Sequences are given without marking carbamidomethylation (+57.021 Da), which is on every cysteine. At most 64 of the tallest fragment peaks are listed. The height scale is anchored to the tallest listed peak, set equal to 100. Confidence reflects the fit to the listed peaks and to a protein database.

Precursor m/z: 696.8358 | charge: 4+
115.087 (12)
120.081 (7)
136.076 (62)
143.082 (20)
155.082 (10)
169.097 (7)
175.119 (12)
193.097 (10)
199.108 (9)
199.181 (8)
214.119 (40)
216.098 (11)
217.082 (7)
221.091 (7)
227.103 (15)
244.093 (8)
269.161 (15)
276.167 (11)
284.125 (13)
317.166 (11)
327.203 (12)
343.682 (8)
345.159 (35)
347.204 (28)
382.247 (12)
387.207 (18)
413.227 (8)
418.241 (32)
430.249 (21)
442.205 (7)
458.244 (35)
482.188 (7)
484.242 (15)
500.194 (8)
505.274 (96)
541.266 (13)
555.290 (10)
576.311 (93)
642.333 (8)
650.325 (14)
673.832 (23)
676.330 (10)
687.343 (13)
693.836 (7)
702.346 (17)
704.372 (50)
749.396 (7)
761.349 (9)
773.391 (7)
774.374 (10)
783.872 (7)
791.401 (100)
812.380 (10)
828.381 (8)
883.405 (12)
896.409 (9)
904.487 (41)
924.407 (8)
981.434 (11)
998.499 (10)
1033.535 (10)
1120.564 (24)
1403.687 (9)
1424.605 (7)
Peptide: AAAMLPTVGEGYGYGPESELSQASAATR
Estimated probability: 99%
Elemental formula: C119H186N32O43S | Monoisotopic mass: 2783.3072 Da | Precursor error: +2.5 ppm | Bonds covered: 20 of 27 | Protein's organism: Homo sapiens | Measured neutral mass: 2783.314 Da
Ions assigned:
  115.087 a2
  136.076 Y immonium
  143.082 b2
  155.082 int GP
  175.119 y1
  193.097 int GY-CO
  199.108 int PT
  214.119 b3
  216.098 int SQ
  217.082 int ES
  221.091 int GY
  227.103 int PE
  244.093 int GEG
  276.167 y2
  284.125 int GPE
  317.166 a4
  343.682 y7-H2O++
  345.159 b4
  347.204 y3
  387.207 int AAML
  418.241 y4
  430.249 a5
  458.244 b5
  484.242 int PTVGE
  505.274 y5
  541.266 int PTVGEG
  576.311 y6
  673.832 y13++
  687.343 y7-NH3
  693.836 y14-NH3++
  702.346 y14++
  704.372 y7
  773.391 y8-H2O
  774.374 y8-NH3
  783.872 y15++
  791.401 y8
  812.380 y16++
  904.487 y9
  998.499 b11
  1033.535 y10
  1120.564 y11
  1403.687 y14

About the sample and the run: The sample material stems from Homo sapiens. Protease used: trypsin. The peptide ions were fragmented by HCD.